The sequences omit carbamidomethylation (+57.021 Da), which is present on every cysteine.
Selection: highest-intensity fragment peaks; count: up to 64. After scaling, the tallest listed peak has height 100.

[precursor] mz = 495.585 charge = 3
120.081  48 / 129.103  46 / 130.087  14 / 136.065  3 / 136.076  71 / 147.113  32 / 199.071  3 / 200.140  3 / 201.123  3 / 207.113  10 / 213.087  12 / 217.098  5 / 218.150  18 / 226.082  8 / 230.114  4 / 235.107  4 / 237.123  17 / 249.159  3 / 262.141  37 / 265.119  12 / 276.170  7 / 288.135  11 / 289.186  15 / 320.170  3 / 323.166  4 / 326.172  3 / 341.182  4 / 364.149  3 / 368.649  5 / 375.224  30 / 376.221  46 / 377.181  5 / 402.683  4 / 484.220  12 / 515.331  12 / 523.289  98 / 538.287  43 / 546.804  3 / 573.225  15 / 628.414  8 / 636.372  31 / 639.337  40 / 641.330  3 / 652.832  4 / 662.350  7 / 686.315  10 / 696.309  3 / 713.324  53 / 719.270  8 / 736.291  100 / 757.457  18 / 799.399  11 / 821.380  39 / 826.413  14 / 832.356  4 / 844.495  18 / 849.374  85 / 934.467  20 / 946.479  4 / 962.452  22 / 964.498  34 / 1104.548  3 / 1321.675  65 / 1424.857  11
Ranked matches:
1) YN[Deamidated]REGDLLFSAAK, probability 90%
Mods: deamidation on N2; Elemental formula: C66H101N17O22; Matched intensity: 62%; Bonds covered: 8 of 12; Order taken from the database: N2-D6
Fragment ions: {"immonium F": 120.081, "y1-H2O": 129.103, "y1-NH3": 130.087, "immonium Y": 136.076, "y1": 147.113, "y2-H2O": 200.140, "y2-NH3": 201.123, "FS-CO internal": 207.113, "FS-H2O internal": 217.098, "y2": 218.150, "SAA internal": 230.114, "FS internal": 235.107, "y3": 289.186, "b6++": 368.649, "y4": 376.221, "FSAA internal": 377.181, "y5": 523.289, "y6": 636.372, "y12-NH3++": 652.832, "b6-NH3": 719.270, "b6": 736.291, "a7": 821.380, "b7-NH3": 832.356, "b7": 849.374, "a8": 934.467, "b8": 962.452, "y12": 1321.675}

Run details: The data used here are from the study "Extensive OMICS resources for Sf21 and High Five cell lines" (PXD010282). The study's record names Spodoptera frugiperda and Trichoplusia ni. Digestion enzyme: trypsin. Charge deconvolution was applied to those fragments whose charge was readable.